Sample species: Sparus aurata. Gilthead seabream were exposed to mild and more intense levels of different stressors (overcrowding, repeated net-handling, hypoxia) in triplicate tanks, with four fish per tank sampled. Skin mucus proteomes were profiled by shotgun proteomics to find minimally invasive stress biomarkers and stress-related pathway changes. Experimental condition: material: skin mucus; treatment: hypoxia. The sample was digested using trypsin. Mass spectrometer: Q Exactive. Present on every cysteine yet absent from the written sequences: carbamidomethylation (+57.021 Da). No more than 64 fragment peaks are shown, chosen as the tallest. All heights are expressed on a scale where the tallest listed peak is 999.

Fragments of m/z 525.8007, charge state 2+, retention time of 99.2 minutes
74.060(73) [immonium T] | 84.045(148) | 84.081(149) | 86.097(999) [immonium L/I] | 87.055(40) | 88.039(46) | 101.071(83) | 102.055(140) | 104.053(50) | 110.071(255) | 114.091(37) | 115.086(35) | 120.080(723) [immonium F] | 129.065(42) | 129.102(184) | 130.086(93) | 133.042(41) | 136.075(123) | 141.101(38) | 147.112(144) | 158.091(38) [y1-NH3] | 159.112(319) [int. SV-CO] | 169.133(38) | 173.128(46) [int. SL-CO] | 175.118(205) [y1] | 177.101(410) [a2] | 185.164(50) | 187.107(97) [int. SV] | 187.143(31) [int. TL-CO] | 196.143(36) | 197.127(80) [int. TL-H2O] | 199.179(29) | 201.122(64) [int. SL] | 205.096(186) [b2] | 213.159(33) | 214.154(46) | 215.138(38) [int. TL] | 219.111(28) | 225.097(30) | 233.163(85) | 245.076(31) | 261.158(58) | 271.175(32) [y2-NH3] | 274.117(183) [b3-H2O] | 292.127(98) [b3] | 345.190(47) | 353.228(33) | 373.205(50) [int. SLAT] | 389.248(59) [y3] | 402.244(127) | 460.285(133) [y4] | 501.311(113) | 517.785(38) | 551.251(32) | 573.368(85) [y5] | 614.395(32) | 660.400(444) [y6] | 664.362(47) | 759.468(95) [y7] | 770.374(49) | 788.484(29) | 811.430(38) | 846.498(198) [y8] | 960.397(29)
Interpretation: GFSVSLATLR
Reliability: secure
Theoretical neutral mass: 1049.5869 Da
Cleavages seen: 7 of 9
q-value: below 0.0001
From protein: Interleukin 16 (IL16, A0A671TQB0)
Neutral mass: 1049.587 Da
Residues whose order the peaks leave open: G1-F2, T8-L9